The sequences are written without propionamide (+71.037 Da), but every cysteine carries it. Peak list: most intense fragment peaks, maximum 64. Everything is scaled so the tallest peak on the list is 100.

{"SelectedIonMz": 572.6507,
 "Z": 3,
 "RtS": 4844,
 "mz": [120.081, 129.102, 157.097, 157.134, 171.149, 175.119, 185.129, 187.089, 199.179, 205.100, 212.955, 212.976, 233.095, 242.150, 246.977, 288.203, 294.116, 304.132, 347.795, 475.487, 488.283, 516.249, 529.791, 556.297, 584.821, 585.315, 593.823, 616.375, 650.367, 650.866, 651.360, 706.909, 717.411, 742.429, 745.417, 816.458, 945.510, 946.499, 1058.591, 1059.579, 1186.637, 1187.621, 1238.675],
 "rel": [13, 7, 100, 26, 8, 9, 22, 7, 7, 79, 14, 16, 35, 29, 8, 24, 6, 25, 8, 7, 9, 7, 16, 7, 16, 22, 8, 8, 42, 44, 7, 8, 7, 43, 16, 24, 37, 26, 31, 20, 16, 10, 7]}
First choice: TMAILQIEAEKAELR
Confidence: very high
Monoisotopic mass: 1714.9288 Da | Precursor error: +0.9 ppm | Backbone bonds with an ion: 12 of 14 | Residues whose order the peaks leave open: T1-M2, A12-E13
Matched peaks:
175.119 y1
288.203 y2
488.283 y4
616.375 y5
745.417 y6
816.458 y7
945.510 y8
1058.591 y9
529.791 y9(2+)
1186.637 y10
593.823 y10(2+)
650.367 y11(2+)
706.909 y12(2+)
742.429 y13(2+)
233.095 b2
304.132 b3
584.821 y10-18(2+)
585.315 y10-17(2+)
205.100 a2
157.134 internal AI-28
185.129 internal AI
242.150 internal LQ
650.866 y11(2+) isotope

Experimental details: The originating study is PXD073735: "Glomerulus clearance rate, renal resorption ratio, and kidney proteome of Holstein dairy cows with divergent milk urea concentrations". The sample was prepared from Bos taurus. The sample: strain: German Holstein; material: kidney cortex and medulla; medium: total mixed ration, 15% crude protein. The peptides result from digestion with trypsin. The spectra were recorded on Q Exactive HF.